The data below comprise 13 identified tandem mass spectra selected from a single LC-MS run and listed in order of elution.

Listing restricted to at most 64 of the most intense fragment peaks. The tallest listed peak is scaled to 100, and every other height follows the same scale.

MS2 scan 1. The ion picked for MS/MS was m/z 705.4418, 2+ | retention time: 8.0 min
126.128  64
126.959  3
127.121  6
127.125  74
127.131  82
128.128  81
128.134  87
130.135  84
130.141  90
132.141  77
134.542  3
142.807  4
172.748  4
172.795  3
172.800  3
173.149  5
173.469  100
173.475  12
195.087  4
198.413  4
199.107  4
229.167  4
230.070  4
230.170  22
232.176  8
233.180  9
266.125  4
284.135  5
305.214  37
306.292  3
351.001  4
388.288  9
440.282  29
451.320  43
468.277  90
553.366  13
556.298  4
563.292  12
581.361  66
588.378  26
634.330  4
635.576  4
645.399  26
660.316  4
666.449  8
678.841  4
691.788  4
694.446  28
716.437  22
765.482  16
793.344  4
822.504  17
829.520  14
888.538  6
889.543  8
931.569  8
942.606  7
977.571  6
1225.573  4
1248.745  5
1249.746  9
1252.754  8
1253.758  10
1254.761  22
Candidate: (itraq8)-YIIAGHK(itraq8) (0.99)
Monoisotopic mass: 1408.8652 Da
Explained intensity: 31%
Ion assignments:
266.125	internal-AGH
305.214	whole tag
440.282	a1
451.320	y1
468.277	b1
553.366	a2
581.361	b2
588.378	y2
645.399	y3
666.449	a3
694.446	b3
716.437	y4
765.482	b4
822.504	b5
829.520	y5
942.606	y6

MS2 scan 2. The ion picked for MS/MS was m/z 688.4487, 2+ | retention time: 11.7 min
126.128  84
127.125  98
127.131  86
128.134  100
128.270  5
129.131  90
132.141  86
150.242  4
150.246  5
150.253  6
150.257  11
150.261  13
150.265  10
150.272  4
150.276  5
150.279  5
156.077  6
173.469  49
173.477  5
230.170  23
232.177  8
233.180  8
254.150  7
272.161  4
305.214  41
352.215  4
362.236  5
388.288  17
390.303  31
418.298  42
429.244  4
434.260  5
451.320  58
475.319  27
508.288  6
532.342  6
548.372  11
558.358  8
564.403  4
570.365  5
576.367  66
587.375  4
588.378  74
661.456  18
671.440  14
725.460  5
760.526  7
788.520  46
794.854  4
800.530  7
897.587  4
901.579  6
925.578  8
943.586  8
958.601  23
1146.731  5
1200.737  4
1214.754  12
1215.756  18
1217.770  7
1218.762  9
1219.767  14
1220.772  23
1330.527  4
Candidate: (itraq8)-IGTIVHK(itraq8) (0.98)
Monoisotopic mass: 1374.8808 Da
Explained intensity: 35%
Ion assignments:
254.150	internal-GTI-H2O
272.161	internal-GTI
305.214	whole tag
390.303	a1
418.298	b1
451.320	y1
475.319	b2
548.372	a3
558.358	b3-H2O
570.365	y2-H2O
576.367	b3
588.378	y2
671.440	b4-H2O
760.526	a5
788.520	b5
800.530	y4
897.587	a6
901.579	y5
925.578	b6
958.601	y6

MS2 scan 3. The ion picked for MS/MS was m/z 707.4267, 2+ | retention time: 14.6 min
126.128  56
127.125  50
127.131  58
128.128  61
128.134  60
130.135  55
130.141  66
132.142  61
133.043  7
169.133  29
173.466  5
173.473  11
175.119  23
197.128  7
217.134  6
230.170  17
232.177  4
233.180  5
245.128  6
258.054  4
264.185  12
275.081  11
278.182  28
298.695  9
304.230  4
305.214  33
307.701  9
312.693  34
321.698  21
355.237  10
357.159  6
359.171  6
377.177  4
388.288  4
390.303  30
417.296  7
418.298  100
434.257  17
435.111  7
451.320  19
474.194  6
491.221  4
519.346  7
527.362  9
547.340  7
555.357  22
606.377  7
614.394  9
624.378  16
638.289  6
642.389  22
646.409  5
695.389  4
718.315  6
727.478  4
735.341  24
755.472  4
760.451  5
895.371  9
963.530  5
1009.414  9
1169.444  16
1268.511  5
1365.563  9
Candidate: (itraq8)-LTSIEDK(itraq8) (0.90)
Monoisotopic mass: 1412.8336 Da
Explained intensity: 17%
Ion assignments:
305.214	whole tag
390.303	a1
418.298	b1
451.320	y1
519.346	b2
606.377	b3
695.389	y3
963.530	b6

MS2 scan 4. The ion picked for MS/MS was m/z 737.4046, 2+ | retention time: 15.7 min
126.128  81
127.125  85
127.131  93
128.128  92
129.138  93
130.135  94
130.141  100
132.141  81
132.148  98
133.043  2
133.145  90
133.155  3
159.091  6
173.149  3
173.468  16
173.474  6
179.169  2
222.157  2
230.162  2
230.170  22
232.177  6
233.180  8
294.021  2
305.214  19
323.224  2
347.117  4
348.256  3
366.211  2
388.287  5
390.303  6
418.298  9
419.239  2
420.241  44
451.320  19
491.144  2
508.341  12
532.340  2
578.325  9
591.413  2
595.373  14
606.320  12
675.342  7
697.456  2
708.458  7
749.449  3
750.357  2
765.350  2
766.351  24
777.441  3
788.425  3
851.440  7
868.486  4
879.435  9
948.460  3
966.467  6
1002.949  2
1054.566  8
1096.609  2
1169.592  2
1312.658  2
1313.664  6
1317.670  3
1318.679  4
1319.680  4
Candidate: (itraq8)-DWC(cam)LSGK(itraq8) (0.90)
Monoisotopic mass: 1472.7907 Da
Explained intensity: 16%
Ion assignments:
133.043	imm. C(cam)
159.091	imm. W
305.214	whole tag
420.241	b1
451.320	y1
508.341	y2
578.325	a2
595.373	y3
606.320	b2
708.458	y4
766.351	b3
851.440	a4
868.486	y5
879.435	b4
948.460	b5-H2O
966.467	b5
1054.566	y6

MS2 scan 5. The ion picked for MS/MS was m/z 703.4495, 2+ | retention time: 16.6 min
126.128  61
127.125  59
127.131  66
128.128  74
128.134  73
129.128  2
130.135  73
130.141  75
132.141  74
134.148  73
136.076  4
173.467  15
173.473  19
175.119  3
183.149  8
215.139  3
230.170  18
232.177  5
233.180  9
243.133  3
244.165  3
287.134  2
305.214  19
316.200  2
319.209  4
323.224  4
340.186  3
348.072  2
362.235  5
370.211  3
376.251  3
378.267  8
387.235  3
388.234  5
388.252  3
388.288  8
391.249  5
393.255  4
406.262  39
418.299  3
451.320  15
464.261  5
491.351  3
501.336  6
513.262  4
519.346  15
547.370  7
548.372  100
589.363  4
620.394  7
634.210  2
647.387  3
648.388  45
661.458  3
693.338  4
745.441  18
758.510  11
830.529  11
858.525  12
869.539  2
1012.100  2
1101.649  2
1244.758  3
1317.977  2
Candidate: (itraq8)-TLEPIPK(itraq8) (0.99)
Monoisotopic mass: 1404.8802 Da
Explained intensity: 28%
Ion assignments:
305.214	whole tag
340.186	internal-LEP
378.267	a1
406.262	b1
451.320	y1
491.351	a2
501.336	b2-H2O
519.346	b2
548.372	y2
620.394	a3
648.388	b3
661.458	y3
745.441	b4
758.510	y4
830.529	a5
858.525	b5
869.539	y5-H2O

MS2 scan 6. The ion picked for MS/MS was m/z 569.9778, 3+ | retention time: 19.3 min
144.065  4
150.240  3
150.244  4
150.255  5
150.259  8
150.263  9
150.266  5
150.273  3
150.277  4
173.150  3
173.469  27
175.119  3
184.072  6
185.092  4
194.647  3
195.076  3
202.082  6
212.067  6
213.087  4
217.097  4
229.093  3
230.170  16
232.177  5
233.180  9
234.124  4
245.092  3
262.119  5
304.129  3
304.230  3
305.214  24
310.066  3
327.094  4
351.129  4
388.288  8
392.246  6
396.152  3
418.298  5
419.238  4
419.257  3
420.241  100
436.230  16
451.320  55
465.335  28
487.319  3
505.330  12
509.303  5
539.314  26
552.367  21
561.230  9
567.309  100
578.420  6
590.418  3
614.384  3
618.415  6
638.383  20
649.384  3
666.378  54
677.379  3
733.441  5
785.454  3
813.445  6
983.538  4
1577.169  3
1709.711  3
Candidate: (itraq8)-DFVFNNDTK(itraq8) (0.99)
Monoisotopic mass: 1706.9089 Da
Explained intensity: 59%
Ion assignments:
229.093	internal-NN
234.124	internal-FN-CO
262.119	internal-FN
305.214	whole tag
392.246	a1
420.241	b1
451.320	y1
539.314	a2
552.367	y2
567.309	b2
638.383	a3
649.384	y3-H2O
666.378	b3
785.454	a4
813.445	b4

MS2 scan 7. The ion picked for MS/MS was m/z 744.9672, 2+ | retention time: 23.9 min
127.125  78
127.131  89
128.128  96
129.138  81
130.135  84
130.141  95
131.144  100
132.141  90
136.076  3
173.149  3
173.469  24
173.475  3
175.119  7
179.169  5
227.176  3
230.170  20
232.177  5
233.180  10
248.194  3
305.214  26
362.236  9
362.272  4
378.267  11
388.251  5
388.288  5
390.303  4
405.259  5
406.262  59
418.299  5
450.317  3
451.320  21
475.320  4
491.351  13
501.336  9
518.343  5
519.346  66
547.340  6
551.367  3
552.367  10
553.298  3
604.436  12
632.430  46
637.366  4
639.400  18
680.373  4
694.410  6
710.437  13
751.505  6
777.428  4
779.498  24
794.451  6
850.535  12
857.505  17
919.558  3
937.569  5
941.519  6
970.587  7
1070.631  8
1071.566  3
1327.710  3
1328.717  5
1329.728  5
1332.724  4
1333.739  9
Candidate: (itraq8)-TLIFASTK(itraq8) (0.99)
Monoisotopic mass: 1487.9173 Da
Explained intensity: 29%
Ion assignments:
305.214	whole tag
378.267	a1
406.262	b1
451.320	y1
491.351	a2
501.336	b2-H2O
519.346	b2
552.367	y2
604.436	a3
632.430	b3
639.400	y3
710.437	y4
751.505	a4
779.498	b4
850.535	b5
857.505	y5
919.558	b6-H2O
937.569	b6
970.587	y6

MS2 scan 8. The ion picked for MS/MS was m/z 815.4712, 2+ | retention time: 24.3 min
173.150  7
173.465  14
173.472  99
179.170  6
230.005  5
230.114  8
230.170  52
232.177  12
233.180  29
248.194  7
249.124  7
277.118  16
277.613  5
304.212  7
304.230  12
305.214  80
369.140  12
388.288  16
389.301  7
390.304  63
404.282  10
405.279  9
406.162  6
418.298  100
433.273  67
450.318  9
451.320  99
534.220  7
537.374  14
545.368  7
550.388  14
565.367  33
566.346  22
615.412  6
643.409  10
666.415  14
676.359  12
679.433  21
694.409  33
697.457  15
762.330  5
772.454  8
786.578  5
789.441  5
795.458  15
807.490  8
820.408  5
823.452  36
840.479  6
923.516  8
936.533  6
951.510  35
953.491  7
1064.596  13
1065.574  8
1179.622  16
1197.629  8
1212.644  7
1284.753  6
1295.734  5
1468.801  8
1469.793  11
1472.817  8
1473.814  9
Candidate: (itraq8)-LFEEQLDK(itraq8) (0.99)
Monoisotopic mass: 1628.9235 Da
Explained intensity: 55%
Ion assignments:
249.124	internal-FE-CO
277.118	internal-FE
305.214	whole tag
390.304	a1
406.162	internal-FEE
418.298	b1
451.320	y1
534.220	internal-FEEQ
537.374	a2
565.367	b2
566.346	y2
666.415	a3
679.433	y3
694.409	b3
795.458	a4
807.490	y4
823.452	b4
923.516	a5
936.533	y5
951.510	b5
1064.596	b6
1065.574	y6
1179.622	b7
1212.644	y7

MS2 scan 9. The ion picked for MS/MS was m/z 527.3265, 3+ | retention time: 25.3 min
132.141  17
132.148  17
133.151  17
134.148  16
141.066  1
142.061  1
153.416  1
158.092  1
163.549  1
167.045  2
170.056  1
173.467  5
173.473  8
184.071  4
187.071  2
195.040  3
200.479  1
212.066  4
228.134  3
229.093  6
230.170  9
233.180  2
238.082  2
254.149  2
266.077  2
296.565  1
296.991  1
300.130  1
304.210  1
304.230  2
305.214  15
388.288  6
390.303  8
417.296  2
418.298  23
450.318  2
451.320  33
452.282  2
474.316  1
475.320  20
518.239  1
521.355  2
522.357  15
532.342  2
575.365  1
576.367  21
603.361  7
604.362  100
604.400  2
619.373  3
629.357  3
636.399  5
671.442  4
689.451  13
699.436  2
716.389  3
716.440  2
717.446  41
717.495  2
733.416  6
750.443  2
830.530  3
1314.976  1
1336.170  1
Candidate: (itraq8)-LGELINNAK(itraq8) (0.99)
Monoisotopic mass: 1578.9555 Da
Explained intensity: 66%
Ion assignments:
187.071	internal-GE
228.134	internal-IN
229.093	internal-NN
300.130	internal-NNA
305.214	whole tag
390.303	a1
418.298	b1
451.320	y1
475.320	b2
522.357	y2
576.367	a3
604.362	b3
619.373	y3-NH3
636.399	y3
689.451	a4
699.436	b4-H2O
717.446	b4
733.416	y4-NH3
750.443	y4
830.530	b5

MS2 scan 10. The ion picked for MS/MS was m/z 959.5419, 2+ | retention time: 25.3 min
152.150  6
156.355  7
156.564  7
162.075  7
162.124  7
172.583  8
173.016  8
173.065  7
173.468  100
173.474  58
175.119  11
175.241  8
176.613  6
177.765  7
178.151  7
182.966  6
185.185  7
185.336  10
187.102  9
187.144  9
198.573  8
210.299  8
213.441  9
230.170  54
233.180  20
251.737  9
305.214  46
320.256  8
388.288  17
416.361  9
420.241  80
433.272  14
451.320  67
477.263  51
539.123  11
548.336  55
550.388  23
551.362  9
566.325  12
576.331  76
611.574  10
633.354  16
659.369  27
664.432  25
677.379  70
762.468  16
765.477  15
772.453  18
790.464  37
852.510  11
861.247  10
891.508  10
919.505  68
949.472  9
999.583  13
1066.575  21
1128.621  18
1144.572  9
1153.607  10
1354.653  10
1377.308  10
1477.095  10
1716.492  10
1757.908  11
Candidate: (itraq8)-DGVTIEFSTNVK(itraq8) (0.99)
Monoisotopic mass: 1917.0669 Da
Explained intensity: 56%
Ion assignments:
305.214	whole tag
420.241	b1
451.320	y1
477.263	b2
548.336	a3
550.388	y2
576.331	b3
659.369	b4-H2O
664.432	y3
677.379	b4
762.468	a5
765.477	y4
772.453	b5-H2O
790.464	b5
852.510	y5
891.508	a6
919.505	b6
999.583	y6
1066.575	b7
1128.621	y7
1153.607	b8

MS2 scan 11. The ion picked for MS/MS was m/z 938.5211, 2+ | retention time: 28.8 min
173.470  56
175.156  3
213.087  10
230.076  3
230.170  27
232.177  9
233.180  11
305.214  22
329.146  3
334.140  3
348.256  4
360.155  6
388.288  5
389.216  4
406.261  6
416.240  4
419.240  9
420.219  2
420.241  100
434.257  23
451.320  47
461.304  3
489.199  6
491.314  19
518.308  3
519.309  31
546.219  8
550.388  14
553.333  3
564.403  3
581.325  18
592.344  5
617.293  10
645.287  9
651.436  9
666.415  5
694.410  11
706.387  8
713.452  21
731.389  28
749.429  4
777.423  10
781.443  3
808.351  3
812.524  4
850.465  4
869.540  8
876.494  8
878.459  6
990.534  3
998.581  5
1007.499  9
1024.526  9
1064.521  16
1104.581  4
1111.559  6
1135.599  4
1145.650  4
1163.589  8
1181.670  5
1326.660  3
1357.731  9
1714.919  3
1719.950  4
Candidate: (itraq8)-DVPDFEGVYVK(itraq8) (0.99)
Monoisotopic mass: 1875.0239 Da
Explained intensity: 57%
Ion assignments:
213.087	internal-PD
305.214	whole tag
334.140	internal-FEG
360.155	internal-PDF
420.241	b1
451.320	y1
489.199	internal-PDFE
491.314	a2
519.309	b2
546.219	internal-PDFEG
550.388	y2
645.287	internal-PDFEGV
713.452	y3
731.389	b4
812.524	y4
850.465	a5
869.540	y5
878.459	b5
998.581	y6
1007.499	b6
1064.521	b7
1135.599	a8
1145.650	y7
1163.589	b8
1326.660	b9
1357.731	y9

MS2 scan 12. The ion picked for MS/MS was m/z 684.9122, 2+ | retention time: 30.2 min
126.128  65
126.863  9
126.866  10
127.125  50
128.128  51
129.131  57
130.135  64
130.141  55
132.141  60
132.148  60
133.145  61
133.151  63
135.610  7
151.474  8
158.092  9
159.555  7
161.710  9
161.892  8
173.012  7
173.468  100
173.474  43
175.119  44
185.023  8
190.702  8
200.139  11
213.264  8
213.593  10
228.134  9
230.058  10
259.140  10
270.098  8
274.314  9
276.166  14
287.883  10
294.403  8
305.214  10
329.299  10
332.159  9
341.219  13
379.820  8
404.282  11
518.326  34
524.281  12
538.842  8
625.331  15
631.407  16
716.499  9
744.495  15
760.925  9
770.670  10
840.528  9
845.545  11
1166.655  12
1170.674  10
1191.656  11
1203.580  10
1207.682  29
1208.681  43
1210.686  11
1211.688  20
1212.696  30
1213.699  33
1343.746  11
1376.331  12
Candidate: (itraq8)-VNLLTFTTR (0.90)
Monoisotopic mass: 1367.8080 Da
Explained intensity: 15%
Ion assignments:
158.092	y1-NH3
175.119	y1
259.140	y2-NH3
276.166	y2
305.214	whole tag
404.282	b1
518.326	b2
524.281	y4
625.331	y5
631.407	b3
716.499	a4
744.495	b4
845.545	b5

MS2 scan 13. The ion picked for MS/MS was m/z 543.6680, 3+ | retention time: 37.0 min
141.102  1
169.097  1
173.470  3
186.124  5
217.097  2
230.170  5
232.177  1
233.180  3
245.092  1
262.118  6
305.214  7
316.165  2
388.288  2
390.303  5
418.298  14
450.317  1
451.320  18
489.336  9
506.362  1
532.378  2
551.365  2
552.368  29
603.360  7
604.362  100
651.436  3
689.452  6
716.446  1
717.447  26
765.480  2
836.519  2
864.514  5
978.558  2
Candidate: (itraq8)-LADIFNVTK(itraq8) (0.99)
Monoisotopic mass: 1627.9759 Da
Explained intensity: 85%
Ion assignments:
262.118	internal-FN
305.214	whole tag
390.303	a1
418.298	b1
451.320	y1
489.336	b2
552.368	y2
604.362	b3
651.436	y3
689.452	a4
717.447	b4
765.480	y4
836.519	a5
864.514	b5
978.558	b6

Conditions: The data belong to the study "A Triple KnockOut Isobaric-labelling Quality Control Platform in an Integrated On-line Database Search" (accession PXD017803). Species sampled: Saccharomyces cerevisiae. Enzyme: trypsin. Fragmentation technique: HCD.